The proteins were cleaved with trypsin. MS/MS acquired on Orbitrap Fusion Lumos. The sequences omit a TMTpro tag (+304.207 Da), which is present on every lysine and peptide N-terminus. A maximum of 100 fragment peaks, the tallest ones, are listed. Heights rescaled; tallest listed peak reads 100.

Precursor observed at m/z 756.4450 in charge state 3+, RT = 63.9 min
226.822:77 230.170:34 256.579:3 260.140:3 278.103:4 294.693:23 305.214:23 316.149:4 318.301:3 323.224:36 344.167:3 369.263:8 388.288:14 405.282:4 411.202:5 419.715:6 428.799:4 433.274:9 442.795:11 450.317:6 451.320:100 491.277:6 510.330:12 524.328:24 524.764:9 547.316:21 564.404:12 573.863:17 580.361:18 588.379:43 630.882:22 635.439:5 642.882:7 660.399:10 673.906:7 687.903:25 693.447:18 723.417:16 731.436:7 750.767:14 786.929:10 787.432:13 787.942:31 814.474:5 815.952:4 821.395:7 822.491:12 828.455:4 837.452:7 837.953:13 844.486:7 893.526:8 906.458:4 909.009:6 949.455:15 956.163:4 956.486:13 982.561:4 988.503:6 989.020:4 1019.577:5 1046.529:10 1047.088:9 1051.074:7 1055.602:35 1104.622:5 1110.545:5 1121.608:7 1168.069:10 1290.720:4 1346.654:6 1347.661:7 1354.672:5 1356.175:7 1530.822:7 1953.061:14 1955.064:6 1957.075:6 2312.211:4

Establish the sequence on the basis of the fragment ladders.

The precursor m/z of 756.4450 at charge 3+ translates to a neutral mass of 2266.313 Da.

y ions in order from the C-terminus, measured from water plus a proton (19.018):
y1 451.320: +432.302 = K(+304.21)
y2 580.361: +129.041 = E
y3 693.447: +113.086 = L/I
y4 822.491: +129.044 = E
y5 893.526: +71.035 = A
y7 1121.608: +228.082 = a gap that may be M + P, or N + N (this step gives no order)
y? 1530.822: +409.214 = a gap, left open
From: last y ion; to: whole peptide (MH+); difference: 736.50 = K(+304.21) with the terminal +304.21

These singly charged ions give only part of the sequence: K[409.214 Da][228.082 Da]AELEK. L stands for leucine or isoleucine, which have the same mass.

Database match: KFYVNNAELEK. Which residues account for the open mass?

FYV weighs 409.200, for the gap of 409.214.
NN weighs 228.086, for the gap of 228.082.
Total: 2266.314 Da calculated, 2266.313 Da from the precursor.

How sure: high
Fragment annotation: 305.214 is intact tag, 369.263 is b1²⁺, 442.795 is b2²⁺, 451.320 is y1, 524.328 is b3²⁺, 573.863 is b4²⁺, 580.361 is y2, 630.882 is b5²⁺, 687.903 is b6²⁺, 693.447 is y3, 723.417 is b7²⁺, 750.767 is precursor-NH3³⁺, 787.942 is b8²⁺, 822.491 is y4, 844.486 is b9²⁺, 893.526 is y5, 909.009 is b10²⁺, 1121.608 is y7, 1530.822 is y10